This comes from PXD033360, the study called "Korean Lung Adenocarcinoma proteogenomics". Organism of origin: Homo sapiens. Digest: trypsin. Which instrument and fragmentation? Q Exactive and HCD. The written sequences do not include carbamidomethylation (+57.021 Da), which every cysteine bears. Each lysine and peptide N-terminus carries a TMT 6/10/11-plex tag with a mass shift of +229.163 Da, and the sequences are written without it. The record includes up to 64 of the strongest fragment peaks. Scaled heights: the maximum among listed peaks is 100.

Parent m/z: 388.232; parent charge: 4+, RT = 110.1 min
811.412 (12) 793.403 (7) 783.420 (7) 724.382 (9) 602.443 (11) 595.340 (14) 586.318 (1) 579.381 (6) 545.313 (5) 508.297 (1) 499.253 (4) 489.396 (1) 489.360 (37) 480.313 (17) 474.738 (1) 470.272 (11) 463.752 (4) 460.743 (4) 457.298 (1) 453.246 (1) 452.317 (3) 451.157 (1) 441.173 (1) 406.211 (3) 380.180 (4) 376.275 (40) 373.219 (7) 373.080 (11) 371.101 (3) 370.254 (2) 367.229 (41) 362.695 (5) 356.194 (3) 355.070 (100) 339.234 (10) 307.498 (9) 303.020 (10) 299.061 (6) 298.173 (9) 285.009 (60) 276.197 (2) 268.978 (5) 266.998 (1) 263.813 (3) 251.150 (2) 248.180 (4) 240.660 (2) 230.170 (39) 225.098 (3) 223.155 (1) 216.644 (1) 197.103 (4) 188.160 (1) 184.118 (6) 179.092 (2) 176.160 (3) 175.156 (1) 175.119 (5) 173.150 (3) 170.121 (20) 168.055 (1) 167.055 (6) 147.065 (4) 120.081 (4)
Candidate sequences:
1. HLDESHLLK (99%)
Calculated monoisotopic mass: 1548.9030 Da
Measured neutral mass: 1548.899 Da
Order taken from the database: none
Matched peaks:
b1 367.229
y1 376.275
whole tag 230.170
y2 489.360
b2 480.313
b3 595.340
b5 811.412
y3 602.443
a1 339.234
b4 724.382
b3²⁺ 298.173
b5-H2O 793.403
a5 783.420
b1²⁺ 184.118
b4²⁺ 362.695
a2 452.317
b5²⁺ 406.211
b2²⁺ 240.660
y4²⁺ 370.254
b6²⁺ 474.738